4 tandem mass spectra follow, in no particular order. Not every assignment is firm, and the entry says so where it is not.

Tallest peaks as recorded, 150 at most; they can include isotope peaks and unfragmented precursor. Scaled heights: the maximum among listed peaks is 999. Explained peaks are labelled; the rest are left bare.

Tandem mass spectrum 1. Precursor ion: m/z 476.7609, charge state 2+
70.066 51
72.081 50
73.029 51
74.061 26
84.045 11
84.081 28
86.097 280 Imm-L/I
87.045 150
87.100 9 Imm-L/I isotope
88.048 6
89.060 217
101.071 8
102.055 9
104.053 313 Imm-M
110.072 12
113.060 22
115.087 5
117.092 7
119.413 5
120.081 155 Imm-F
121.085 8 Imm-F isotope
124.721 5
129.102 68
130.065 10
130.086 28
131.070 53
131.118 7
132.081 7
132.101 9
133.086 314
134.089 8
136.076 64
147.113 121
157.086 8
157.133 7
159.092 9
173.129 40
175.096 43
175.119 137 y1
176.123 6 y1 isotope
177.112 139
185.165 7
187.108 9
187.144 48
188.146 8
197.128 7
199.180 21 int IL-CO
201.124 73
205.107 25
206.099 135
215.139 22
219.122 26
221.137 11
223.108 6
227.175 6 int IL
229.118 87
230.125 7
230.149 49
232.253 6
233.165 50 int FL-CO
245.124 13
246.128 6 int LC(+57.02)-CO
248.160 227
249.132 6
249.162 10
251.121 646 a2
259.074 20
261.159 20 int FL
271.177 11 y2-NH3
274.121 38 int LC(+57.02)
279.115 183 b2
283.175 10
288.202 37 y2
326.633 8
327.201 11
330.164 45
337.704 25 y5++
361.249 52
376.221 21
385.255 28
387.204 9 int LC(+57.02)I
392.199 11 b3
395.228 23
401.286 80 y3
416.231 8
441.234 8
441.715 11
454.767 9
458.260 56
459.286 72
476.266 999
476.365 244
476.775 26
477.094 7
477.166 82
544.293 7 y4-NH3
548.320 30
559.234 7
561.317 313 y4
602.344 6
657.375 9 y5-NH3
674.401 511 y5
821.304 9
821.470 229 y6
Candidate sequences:
#1 MFLC(+57.02)ILR | 0.99

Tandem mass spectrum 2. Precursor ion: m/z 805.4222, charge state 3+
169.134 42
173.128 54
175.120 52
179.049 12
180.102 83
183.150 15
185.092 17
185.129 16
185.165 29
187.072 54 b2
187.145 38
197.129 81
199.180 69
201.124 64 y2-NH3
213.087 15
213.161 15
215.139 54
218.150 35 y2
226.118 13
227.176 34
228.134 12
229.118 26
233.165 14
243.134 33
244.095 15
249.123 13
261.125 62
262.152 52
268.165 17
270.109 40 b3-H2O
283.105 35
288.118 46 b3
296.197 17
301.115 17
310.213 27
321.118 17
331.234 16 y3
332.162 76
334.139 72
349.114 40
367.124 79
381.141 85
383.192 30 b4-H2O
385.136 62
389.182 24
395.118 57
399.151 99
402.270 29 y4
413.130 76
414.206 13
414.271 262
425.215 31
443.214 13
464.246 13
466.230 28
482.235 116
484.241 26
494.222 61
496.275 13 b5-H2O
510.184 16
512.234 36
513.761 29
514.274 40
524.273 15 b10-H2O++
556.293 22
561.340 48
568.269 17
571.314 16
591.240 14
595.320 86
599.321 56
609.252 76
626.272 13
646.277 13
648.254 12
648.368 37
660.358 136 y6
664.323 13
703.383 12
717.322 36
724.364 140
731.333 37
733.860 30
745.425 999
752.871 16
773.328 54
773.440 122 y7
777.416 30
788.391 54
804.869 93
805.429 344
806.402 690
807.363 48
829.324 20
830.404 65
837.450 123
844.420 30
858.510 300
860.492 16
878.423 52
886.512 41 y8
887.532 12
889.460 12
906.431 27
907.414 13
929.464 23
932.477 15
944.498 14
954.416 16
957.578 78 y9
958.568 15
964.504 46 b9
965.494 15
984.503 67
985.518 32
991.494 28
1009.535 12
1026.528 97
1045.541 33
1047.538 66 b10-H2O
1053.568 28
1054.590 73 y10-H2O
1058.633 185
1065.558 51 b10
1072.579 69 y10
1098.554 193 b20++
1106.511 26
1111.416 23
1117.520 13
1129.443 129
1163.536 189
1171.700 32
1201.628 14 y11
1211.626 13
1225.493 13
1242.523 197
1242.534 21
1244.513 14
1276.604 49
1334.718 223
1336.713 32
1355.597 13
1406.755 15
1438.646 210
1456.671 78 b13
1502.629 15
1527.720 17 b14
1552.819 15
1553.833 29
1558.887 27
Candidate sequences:
#1 DATILIHEATFEDALIEEALAK as its M+1 isotope | 0.99

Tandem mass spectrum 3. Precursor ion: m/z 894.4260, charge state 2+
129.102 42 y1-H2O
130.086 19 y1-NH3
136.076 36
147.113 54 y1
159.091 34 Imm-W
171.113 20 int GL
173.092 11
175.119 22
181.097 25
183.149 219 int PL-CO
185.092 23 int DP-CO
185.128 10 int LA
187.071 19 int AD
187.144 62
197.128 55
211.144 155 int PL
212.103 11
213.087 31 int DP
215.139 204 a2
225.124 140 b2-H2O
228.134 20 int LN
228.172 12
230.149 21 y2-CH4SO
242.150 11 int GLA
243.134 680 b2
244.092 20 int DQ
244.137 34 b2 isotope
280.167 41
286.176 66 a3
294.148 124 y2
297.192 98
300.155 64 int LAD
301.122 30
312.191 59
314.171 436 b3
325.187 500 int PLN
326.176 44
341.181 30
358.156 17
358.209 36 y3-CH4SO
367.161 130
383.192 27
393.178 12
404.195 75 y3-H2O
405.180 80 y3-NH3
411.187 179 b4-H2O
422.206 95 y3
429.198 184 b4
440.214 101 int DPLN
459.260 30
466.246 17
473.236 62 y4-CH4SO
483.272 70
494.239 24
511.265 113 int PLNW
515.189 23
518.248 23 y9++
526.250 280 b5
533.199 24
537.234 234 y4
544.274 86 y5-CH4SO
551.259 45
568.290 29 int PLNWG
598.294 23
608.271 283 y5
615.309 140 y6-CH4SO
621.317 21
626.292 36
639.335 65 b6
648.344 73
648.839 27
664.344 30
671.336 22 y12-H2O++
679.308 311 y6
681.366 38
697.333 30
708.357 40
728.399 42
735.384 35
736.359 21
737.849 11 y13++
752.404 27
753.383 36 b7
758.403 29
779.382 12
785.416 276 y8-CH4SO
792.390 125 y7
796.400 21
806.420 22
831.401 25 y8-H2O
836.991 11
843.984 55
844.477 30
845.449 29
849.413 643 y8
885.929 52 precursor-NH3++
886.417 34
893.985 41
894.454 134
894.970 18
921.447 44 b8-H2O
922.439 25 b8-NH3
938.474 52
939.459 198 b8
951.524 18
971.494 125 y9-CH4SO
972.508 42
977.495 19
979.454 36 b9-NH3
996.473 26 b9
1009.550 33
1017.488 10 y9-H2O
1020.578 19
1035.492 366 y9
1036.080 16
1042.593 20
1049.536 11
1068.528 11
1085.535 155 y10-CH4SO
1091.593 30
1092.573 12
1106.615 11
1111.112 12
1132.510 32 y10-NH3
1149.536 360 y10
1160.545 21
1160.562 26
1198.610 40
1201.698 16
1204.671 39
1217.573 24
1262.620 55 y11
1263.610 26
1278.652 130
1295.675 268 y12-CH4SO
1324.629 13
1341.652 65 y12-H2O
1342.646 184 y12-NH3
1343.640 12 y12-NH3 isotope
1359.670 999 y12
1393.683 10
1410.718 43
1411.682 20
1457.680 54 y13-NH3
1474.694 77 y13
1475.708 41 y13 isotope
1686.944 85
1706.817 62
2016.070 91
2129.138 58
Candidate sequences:
#1 (+27.99)-TLADPLNWGLAADQM(+15.99)K | 0.80
#2 T(+27.99)LADPLNWGLAADQM(+15.99)K | 0.05
Positional isomers that this scan does not fully resolve.

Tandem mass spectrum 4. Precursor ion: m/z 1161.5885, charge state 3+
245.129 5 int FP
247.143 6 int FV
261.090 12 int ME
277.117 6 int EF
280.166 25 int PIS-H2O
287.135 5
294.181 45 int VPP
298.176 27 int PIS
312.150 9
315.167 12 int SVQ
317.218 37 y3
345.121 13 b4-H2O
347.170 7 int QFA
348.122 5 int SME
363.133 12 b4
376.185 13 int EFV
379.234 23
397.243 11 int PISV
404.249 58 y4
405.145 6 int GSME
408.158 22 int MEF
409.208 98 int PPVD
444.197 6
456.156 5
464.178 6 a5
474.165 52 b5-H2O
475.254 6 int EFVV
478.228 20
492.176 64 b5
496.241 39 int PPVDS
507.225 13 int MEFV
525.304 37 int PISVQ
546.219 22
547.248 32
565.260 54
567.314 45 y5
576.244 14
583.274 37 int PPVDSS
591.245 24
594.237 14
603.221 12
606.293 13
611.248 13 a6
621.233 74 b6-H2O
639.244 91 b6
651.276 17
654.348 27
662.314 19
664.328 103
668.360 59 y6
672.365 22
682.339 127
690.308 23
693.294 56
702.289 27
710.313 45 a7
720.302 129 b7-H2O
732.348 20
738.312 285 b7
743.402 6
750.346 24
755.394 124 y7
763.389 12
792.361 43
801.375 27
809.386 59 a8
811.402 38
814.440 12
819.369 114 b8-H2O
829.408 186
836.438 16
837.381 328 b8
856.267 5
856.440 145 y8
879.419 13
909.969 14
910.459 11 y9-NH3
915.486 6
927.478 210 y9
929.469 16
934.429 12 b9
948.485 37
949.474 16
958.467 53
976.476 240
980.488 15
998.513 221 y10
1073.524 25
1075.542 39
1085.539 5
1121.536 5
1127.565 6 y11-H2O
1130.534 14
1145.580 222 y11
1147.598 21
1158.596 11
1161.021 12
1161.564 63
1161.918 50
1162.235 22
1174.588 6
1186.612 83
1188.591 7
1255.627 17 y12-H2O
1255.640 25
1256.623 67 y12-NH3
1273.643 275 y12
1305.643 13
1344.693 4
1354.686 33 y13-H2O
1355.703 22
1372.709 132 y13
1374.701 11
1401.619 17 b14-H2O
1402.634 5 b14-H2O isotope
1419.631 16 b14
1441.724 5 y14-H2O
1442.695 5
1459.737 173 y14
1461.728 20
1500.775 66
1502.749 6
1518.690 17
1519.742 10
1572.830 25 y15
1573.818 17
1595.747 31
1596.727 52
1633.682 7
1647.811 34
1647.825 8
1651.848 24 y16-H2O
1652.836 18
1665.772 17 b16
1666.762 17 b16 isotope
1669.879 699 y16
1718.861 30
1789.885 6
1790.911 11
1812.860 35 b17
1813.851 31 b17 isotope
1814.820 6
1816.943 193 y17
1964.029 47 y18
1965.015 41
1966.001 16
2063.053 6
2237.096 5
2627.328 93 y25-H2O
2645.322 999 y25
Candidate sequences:
#1 SGSMEFVVPPVDSSVFFPISVQFAATSTYSGLK as its M+1 isotope | 0.99

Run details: Species: Arabidopsis thaliana. The peptides come from proteins digested with trypsin. Source instrument: Q Exactive HF. The peak lists were processed by MaxQuant, which moves fragments of known charge to their 1+ m/z.